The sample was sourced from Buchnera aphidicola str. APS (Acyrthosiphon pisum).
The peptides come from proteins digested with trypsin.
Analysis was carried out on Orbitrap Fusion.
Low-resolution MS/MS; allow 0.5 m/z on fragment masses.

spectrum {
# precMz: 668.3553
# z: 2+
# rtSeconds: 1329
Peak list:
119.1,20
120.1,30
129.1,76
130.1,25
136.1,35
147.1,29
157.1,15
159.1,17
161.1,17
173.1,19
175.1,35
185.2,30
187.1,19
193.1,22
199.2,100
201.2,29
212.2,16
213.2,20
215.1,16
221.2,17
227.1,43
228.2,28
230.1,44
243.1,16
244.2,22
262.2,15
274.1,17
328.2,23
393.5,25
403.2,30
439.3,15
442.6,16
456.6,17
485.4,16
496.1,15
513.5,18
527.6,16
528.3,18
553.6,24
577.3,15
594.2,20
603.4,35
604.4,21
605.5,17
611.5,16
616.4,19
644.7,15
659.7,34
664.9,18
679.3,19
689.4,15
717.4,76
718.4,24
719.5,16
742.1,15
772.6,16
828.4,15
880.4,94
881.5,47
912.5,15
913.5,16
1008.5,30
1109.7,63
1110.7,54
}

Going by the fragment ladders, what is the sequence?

The precursor ion (m/z 668.3553, charge 2+) has a neutral mass of 1334.696 Da.

For the y series, read from the C-terminus and start from water plus a proton (19.018):
y1 175.1: +156.1 = R
y3 403.2: +228.1 = possibly D + L/I, or E + V, or M + P, or N + N
y5 603.4: +200.2 = possibly A + E, or L/I + S, or T + V
y6 717.4: +114.0 = N
y7 880.4: +163.0 = Y
y8 1008.5: +128.1 = K/Q
y9 1109.7: +101.2 = T
From: last y ion; to: whole peptide (MH+); difference: 226.0 = possibly E + P, or L/I + L/I

b series, read from the N-terminus, beginning at a proton (1.007):
b2 227.1: +226.1 = possibly E + P, or L/I + L/I
b3 328.2: +101.1 = T

So far the sequence reads <gap 226.1>T(K/Q)YN<gap 200.2><gap 228.1>R, with masses in place of the unread parts.

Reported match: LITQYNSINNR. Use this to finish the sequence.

LI weighs 226.168, for the gap of 226.1.
SI weighs 200.116, for the gap of 200.2.
NN weighs 228.086, for the gap of 228.1.
Whole peptide: calculated 1334.694 Da, measured 1334.696.

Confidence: 99%
Assignments: 175.1 [y1+]; 403.2 [y3+]; 603.4 [y5+]; 717.4 [y6+]; 880.4 [y7+]; 1008.5 [y8+]; 1109.7 [y9+]; 227.1 [b2+]; 328.2 [b3+]; 157.1 [y1-H2O+]; 439.3 [b4-NH3+]; 199.2 [a2+]; 659.7 [p-H2O++]; 136.1 [imm Y]; 718.4 [y6+ M+1]; 881.5 [y7+ M+1]; 1110.7 [y9+ M+1]